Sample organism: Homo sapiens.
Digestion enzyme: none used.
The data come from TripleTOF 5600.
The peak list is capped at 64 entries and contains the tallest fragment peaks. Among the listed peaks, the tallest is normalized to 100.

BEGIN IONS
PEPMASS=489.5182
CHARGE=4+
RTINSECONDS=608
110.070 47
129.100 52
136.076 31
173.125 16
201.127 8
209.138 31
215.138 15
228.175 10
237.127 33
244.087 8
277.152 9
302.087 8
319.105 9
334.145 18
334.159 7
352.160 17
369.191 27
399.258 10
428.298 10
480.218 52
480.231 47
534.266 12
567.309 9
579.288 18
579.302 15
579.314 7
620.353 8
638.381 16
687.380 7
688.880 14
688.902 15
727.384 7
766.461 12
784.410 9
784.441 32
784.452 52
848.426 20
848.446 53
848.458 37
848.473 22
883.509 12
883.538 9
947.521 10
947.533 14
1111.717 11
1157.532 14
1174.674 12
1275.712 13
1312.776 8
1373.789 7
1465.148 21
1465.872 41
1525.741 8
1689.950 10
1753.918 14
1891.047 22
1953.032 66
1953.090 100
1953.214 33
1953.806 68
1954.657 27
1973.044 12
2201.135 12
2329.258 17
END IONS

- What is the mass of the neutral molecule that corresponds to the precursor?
  1954.044 Da. Working: subtract the proton mass 1.00728 from the m/z, then multiply by 4.

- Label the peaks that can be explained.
  * 620.353 = y5
* 848.446 = y7
* 947.521 = y8
* 1174.674 = y10
* 1275.712 = y11
* 352.160 = b3
* 480.218 = b4
* 579.288 = b5
* 784.452 = y7-CH4SO
* 883.509 = y8-CH4SO
* 1312.776 = y12-CH4SO
* 334.145 = b3-H2O
* 209.138 = a2
* 110.070 = imm(H)

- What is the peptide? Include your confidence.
  HVDQVTTVKVPMM[Oxidation]KRLG - highly likely, 95%; or HVDQVTTVKVPM[Oxidation]MKRLG - less likely, 5%

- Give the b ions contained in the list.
  b3, b4 and b5.